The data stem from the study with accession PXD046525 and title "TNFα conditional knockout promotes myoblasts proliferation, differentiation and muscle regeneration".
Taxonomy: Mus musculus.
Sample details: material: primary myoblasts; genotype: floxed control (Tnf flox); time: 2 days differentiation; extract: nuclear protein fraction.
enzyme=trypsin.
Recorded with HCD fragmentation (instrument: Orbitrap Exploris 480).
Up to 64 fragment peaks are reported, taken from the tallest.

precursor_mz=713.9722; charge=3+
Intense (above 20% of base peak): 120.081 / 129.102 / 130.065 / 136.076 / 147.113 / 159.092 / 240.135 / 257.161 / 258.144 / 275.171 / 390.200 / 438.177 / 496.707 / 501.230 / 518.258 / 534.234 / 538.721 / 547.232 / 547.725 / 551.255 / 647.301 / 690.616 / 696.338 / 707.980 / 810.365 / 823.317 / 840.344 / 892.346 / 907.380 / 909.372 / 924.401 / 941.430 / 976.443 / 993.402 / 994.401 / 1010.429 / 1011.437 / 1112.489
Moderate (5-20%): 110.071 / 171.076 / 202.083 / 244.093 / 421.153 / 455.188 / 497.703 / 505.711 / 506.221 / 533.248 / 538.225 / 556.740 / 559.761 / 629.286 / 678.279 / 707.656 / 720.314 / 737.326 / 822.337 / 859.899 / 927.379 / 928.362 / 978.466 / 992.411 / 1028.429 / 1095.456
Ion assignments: y1 = 147.11, y2 = 275.17, y3 = 390.20, y4 = 518.26, y5 = 647.30, y6 = 810.37, y7 = 924.40, y8 = 1011.44, y8^2 = 506.22, y9 = 1112.49, y9^2 = 556.74, b2 = 244.09, b4 = 438.18, b5 = 551.26, b6 = 737.33, b7 = 840.34, b8 = 927.38, b9 = 1028.43, y1-H2O = 129.10, y2-H2O = 257.16, y2-NH3 = 258.14, y4-NH3 = 501.23, y5-H2O = 629.29, y7-NH3 = 907.38, y8-NH3 = 994.40, y8-NH3^2 = 497.70, y9-NH3 = 1095.46, b4-NH3 = 421.15, b5-H2O = 533.25, b5-NH3 = 534.23, b6-NH3 = 720.31, b7-H2O = 822.34, b7-NH3 = 823.32, b8-H2O = 909.37, b8-H2O^2 = 455.19, b9-H2O = 1010.43, b9-H2O^2 = 505.71, p-H2O^3 = 707.98, int. SN = 202.08, imm(H) = 110.07, imm(Y) = 136.08, imm(W) = 159.09
Likeliest peptide: QDGHLWCSTTSNYEQDQK - high, 99%
Mods: none
Formula: C89H130N26O34S
Calculated mass: 2138.8963 Da
Mass error: -0.7 ppm
Intensity explained: 72%
Backbone bonds with an ion: 15 of 17
Precursor neutral mass: 2138.895 Da
Order taken from the database: Q1-D2, G3-H4